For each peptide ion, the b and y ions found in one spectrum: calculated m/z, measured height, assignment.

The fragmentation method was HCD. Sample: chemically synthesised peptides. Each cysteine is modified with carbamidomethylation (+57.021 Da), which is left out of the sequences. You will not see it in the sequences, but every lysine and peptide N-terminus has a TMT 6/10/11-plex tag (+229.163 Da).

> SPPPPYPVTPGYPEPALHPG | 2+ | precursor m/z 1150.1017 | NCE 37
173.092 350 y2
310.151 350 y3
414.255 999 b2
423.235 40 y4
511.308 80 b3
591.325 230 y6
608.361 60 b4
817.420 120 y8
868.477 769 b6
965.529 50 b7
980.484 30 y9
1064.598 340 b8
1134.558 130 y11
1165.646 480 b9
1235.605 20 y12
1319.720 90 b11
1431.727 60 y14
1482.783 140 b12
1788.896 20 y17
1885.948 20 y18

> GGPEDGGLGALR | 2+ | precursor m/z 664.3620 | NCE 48
175.119 999 y1
287.192 310 b1
288.203 100 y2
344.213 390 b2
359.240 60 y3
416.262 100 y4
529.346 40 y5
570.308 180 b4
586.367 40 y6
643.389 789 y7
685.335 320 b5
742.357 110 b6
758.416 80 y8
799.378 500 b7
887.458 20 y9
912.462 60 b8
969.484 110 b9
984.511 20 y10
1040.521 20 b10
1041.532 30 y11

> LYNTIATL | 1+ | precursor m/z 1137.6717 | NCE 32
233.150 10 y2
343.254 509 b1
506.318 410 b2
620.361 519 b3
721.408 999 b4
834.492 749 b5
905.529 639 b6
1006.577 250 b7

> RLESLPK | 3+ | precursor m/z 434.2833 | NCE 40
193.639 120 b1++
237.168 180 y2++
250.181 20 b2++
314.703 280 b3++
358.219 220 b4++
376.276 659 y1
386.271 130 b1
414.761 60 b5++
458.289 30 y6++
463.287 40 b6++
473.328 999 y2
499.355 20 b2
628.398 110 b3
673.445 50 y4
715.430 160 b4
828.514 80 b5
915.571 30 y6

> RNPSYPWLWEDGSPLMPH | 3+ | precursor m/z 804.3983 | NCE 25
156.077 130 y1
253.130 999 y2
384.170 60 y3
424.235 40 b5++
565.801 80 b7++
594.307 90 y5
622.343 190 b8++
715.383 90 b9++
738.360 50 y7
779.904 120 b10++
837.417 260 b11++
847.462 60 b5
853.387 30 y8
865.928 30 b12++
909.444 250 b13++
957.970 30 b14++
982.430 40 y9
1014.512 569 b15++
1080.033 969 b16++
1128.559 20 b17++
1130.594 40 b7
1168.509 80 y10
1243.678 30 b8

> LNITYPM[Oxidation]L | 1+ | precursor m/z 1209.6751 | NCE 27
343.254 50 b1
376.190 110 y3
457.297 70 b2
539.253 30 y4
570.381 200 b3
671.429 380 b4
834.492 999 b5
867.428 10 y7
931.545 20 b6
1078.580 40 b7